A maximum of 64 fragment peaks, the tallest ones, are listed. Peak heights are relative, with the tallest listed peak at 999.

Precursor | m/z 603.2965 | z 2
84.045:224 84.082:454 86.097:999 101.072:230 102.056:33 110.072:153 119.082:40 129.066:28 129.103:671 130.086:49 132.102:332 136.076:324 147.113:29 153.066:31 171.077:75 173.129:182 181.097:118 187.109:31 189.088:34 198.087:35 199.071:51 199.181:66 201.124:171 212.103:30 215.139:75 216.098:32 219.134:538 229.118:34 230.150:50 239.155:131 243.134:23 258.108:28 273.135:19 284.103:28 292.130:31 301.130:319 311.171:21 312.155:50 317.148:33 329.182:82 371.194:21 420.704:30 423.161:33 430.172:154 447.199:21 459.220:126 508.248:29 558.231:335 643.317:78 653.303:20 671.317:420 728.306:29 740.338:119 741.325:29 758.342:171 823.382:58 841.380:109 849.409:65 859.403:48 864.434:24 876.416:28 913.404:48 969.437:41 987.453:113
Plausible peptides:
#1 YHEQLSTQSL	99%
Mass error: +5.0 ppm
Matched intensity: 67%
Bonds covered: 8 of 9
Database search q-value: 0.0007
From protein: Clathrin heavy chain 1 (CLTC, Q00610)
Position in protein: 689-698
Species: Homo sapiens
Neutral mass: 1204.578 Da
Order not shown by the fragments: Y1-H2
Ion assignments: 84.045 -> E-H2O immonium; 86.097 -> L/I immonium; 101.072 -> Q immonium; 102.056 -> E immonium; 110.072 -> H immonium; 132.102 -> y1; 136.076 -> Y immonium; 171.077 -> internal ST-H2O; 189.088 -> internal ST; 198.087 -> internal QS-H2O; 201.124 -> y2-H2O; 216.098 -> internal QS; 219.134 -> y2; 258.108 -> internal EQ; 273.135 -> a2; 301.130 -> b2; 317.148 -> internal STQ; 329.182 -> y3-H2O; 371.194 -> internal EQL; 430.172 -> b3; 508.248 -> internal HEQL; 558.231 -> b4; 643.317 -> a5; 653.303 -> b5-H2O; 671.317 -> b5; 740.338 -> b6-H2O; 741.325 -> b6-NH3; 758.342 -> b6; 841.380 -> b7-H2O; 859.403 -> b7; 969.437 -> b8-H2O; 987.453 -> b8

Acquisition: Species: Homo sapiens. Experimental condition: extract: MHC class I immunoprecipitated peptides. Enzyme field: none; sample not digested. The mass spectrometer was orbitrap.